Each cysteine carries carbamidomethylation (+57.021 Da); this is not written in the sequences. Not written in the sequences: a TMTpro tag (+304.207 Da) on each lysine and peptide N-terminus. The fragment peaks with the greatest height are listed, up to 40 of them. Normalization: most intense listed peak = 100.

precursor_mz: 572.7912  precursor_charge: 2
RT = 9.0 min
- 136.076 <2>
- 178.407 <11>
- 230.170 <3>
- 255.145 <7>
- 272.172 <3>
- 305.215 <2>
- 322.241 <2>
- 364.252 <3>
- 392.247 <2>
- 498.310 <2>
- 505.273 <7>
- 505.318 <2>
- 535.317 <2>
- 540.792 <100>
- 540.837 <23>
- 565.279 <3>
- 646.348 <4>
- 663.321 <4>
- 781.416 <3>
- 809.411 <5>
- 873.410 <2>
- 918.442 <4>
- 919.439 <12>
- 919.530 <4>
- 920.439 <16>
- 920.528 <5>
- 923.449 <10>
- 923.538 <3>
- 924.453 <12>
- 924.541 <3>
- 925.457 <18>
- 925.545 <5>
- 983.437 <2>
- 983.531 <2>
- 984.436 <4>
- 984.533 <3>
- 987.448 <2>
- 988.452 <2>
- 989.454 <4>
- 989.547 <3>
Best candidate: SM[+15.9949]NGYPR
Confidence: less likely
Neutral mass: 1143.568 Da
Annotated peaks:
ion	m/z
y2+	272.172
b1+	392.247
b5+	873.410
y2-NH3+	255.145
b4-CH4SO+	646.348
b5-CH4SO+	809.411
a1+	364.252
prec-CH4SO++	540.792
imm. Y	136.076
cleaved tag	305.215

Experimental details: Organism: Homo sapiens. Sample details: strain: HCT116; material: cell lysate; extract: soluble fraction after 48-58 °C heat gradient; multiplexed treatments: water control, O-acetyl-ADP-ribose, ADP-ribose, nicotinamide, NAD, AMP (1 mM each). Protease for the digest: trypsin. The mass spectrometer used was Orbitrap Fusion Lumos, with HCD as the fragmentation method.